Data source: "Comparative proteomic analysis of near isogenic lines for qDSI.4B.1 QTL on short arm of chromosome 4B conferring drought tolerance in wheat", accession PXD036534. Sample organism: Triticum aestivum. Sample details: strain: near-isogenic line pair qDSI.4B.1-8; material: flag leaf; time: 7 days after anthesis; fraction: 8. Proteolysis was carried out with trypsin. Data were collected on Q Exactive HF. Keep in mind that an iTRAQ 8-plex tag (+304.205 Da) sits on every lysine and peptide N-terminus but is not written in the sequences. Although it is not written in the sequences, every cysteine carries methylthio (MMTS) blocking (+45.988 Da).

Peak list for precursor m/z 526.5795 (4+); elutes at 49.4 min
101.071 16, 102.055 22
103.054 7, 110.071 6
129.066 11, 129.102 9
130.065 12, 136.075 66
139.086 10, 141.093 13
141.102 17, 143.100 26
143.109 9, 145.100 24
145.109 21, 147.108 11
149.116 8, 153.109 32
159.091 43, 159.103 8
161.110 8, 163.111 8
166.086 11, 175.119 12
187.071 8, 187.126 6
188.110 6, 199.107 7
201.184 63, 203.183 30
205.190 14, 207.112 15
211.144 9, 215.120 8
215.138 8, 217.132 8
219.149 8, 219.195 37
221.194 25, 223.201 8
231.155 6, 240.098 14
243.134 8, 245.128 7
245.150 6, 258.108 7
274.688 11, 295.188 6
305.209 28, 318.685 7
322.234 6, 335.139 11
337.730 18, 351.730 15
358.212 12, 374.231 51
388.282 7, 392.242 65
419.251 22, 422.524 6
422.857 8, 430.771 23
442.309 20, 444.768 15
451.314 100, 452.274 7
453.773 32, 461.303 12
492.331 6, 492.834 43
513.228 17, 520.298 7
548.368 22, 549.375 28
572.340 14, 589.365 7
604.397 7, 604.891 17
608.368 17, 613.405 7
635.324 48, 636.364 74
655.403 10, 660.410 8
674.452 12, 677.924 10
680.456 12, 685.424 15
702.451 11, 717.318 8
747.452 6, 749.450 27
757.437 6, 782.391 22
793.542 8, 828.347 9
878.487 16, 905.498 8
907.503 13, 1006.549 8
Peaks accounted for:
451.314,y1 +K
442.309,y2^2+ +K
492.834,y3^2+ +T
549.375,y4^2+ +L
613.405,y5^2+ +Q
677.924,y6^2+ +E
392.242,b1 +S
636.364,b3 +PF
749.450,b4 +L
878.487,b5 +E
1006.549,b6 +Q
604.397,y5-H2O^2+
604.891,y5-NH3^2+
461.303,a2
608.368,a3
358.212,internal PFL
101.071,imm(Q)
102.055,imm(E)
305.209,cleaved tag
What it could be:
#1 SPFLEQLTKK | near certain, 99%
Mods: only the fixed ones
Error: +1.0 ppm
Matched intensity: 31%
Bond coverage: 8 of 9
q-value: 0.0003
Observed mass: 2102.289 Da